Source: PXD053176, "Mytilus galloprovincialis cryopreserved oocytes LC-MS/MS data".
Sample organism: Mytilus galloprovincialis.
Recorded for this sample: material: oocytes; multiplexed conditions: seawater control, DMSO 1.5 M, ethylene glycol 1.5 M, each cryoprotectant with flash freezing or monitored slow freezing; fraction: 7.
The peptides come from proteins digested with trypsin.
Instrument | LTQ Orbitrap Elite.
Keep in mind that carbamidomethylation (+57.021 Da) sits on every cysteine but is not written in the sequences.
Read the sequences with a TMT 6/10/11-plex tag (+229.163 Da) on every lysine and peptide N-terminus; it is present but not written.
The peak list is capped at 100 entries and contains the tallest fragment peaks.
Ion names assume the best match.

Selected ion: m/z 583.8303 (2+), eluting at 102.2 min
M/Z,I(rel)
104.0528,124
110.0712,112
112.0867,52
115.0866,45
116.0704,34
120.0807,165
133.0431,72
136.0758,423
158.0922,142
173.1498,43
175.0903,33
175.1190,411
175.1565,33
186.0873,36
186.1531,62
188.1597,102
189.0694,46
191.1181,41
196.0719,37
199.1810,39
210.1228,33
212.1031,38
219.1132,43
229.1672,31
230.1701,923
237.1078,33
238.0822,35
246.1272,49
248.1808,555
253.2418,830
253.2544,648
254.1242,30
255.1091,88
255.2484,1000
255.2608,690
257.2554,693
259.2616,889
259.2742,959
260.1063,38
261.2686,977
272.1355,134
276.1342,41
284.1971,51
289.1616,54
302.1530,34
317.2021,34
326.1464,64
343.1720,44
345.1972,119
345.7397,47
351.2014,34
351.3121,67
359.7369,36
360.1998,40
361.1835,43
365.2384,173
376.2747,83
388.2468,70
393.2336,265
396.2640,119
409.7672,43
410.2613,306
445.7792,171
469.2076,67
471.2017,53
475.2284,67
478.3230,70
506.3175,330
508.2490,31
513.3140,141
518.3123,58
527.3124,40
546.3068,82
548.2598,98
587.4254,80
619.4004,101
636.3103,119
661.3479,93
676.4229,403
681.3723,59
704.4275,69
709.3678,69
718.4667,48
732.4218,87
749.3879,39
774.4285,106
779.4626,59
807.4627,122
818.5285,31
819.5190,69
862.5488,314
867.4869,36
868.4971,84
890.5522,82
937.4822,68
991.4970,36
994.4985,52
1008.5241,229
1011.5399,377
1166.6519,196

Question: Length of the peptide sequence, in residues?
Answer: Residue count: 8.

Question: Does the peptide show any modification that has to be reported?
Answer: No, none to report.

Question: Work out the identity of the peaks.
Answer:
m/z 175.12: y1 +R
m/z 289.16: y2 +N
m/z 360.20: y3 +A
m/z 548.26: y5 +GM
m/z 661.35: y6 +I
m/z 774.43: y7 +I
m/z 393.23: b1 +Y
m/z 506.32: b2 +I
m/z 619.40: b3 +I
m/z 676.42: b4 +G
m/z 807.46: b5 +M
m/z 158.09: y1-NH3
m/z 272.14: y2-NH3
m/z 343.17: y3-NH3
m/z 365.24: a1
m/z 478.32: a2
m/z 1166.65: precursor
m/z 104.05: immonium M
m/z 112.09: immonium R-NH3
m/z 136.08: immonium Y
m/z 230.17: intact tag

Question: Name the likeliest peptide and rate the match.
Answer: YIIGMANR, 0.99